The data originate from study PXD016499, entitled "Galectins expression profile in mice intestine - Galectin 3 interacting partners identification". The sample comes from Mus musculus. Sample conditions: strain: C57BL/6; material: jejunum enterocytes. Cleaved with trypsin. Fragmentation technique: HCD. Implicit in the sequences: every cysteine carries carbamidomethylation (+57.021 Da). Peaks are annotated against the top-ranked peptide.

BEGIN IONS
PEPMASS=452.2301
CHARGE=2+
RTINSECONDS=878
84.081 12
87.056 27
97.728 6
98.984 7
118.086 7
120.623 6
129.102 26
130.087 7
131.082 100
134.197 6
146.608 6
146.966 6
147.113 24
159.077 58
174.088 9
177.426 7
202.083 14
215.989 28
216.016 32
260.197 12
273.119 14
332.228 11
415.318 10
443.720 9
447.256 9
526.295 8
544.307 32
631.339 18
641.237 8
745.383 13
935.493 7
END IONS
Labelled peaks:
147.113  y1
332.228  y3
447.256  y4
544.307  y5
631.339  y6
745.383  y7
159.077  b2
273.119  b3
129.102  y1-H2O
130.087  y1-NH3
526.295  y5-H2O
131.082  a2
443.720  prec-NH3²⁺
174.088  internal NS-CO
202.083  internal NS
84.081  K-NH3 immonium
87.056  N immonium
Assignment: SANSPDGKK (99%)
Modifications: none | Monoisotopic mass: 902.4458 Da | Error: -0.1 ppm | Matched intensity: 72% | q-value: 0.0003 | Precursor neutral mass: 902.446 Da